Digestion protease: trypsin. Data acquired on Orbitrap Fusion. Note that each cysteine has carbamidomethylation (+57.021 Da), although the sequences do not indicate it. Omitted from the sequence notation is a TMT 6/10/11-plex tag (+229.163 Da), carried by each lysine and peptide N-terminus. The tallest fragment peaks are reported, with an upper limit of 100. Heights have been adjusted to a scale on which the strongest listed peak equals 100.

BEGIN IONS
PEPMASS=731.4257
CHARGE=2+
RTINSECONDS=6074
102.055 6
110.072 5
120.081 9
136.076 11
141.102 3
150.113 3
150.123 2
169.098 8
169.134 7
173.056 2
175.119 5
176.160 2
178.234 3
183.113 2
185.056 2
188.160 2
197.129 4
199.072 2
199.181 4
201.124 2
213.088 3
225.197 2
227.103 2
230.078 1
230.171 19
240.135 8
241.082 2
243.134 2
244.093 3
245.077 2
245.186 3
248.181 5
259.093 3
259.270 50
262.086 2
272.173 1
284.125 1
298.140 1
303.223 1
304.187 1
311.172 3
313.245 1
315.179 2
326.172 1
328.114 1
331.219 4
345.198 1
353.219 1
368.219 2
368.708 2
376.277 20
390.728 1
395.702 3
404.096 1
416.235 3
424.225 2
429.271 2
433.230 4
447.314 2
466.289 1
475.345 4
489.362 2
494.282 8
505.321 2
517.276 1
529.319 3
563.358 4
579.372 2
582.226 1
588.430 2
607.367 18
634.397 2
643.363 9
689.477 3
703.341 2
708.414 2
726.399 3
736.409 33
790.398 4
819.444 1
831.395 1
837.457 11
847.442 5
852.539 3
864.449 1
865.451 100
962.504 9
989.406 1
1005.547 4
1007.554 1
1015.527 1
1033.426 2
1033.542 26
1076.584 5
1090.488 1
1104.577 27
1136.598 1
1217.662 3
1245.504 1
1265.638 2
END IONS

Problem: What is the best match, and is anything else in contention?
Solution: TYLEEPAALIL, 99%

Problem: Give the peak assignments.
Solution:
102.06,imm(E)
136.08,imm(Y)
141.10,internal-PA-28
169.10,internal-PA
227.10,internal-EP
230.17,cleaved tag
240.14,internal-PAA
241.08,internal-EE-18
243.13,internal-LE
245.19,y2
259.09,internal-EE
298.14,internal-EPA
303.22,a1
331.22,b1
353.22,internal-PAAL
466.29,a2
494.28,b2
579.37,a3
607.37,b3
708.41,a4
736.41,b4
837.46,a5
847.44,b5-18
865.45,b5
962.50,b6
1005.55,a7
1015.53,b7-18
1033.54,b7
1076.58,a8
1104.58,b8
1217.66,b9

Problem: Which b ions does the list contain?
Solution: b1, b2, b3, b4, b5, b6, b7, b8 and b9.

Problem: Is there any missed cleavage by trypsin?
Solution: No site was missed.